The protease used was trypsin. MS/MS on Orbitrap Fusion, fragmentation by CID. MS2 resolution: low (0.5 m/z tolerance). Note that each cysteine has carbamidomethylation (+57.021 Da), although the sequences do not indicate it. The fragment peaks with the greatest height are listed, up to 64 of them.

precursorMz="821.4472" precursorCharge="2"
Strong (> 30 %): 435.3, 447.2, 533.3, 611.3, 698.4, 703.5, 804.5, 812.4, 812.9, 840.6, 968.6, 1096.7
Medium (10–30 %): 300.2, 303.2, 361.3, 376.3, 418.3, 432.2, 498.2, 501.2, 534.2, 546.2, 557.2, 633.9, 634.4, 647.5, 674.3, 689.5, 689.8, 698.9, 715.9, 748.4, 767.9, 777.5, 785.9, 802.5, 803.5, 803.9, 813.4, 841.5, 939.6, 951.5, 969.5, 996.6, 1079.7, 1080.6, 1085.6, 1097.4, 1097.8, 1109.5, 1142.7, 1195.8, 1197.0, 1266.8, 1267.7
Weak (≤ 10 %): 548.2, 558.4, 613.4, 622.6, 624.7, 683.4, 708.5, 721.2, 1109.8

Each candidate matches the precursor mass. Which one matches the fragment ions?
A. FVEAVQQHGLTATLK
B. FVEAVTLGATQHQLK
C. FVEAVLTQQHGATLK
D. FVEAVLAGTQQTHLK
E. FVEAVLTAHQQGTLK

FVEAVQQHGLTATLK (A). b and y ions matched to peaks: 20 for A, 11 for B, 11 for C, 10 for D and 13 for E.

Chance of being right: 99%
Fragment annotation: {"840.6": "y8", "1096.7": "y10", "703.5": "y7", "698.4": "y13++", "812.4": "precursor-H2O++", "968.6": "y9", "533.3": "y5", "447.2": "b4", "633.9": "y12++", "1195.8": "y11", "939.6": "b8", "841.5": "y8 M+1", "1266.8": "y12", "534.2": "y5 M+1", "361.3": "y3", "1197.0": "y11 M+1", "802.5": "b7", "969.5": "y9 M+1", "1109.5": "b10", "951.5": "y9-NH3", "1267.7": "y12 M+1", "376.3": "b3", "674.3": "b6", "996.6": "b9", "432.2": "y4"}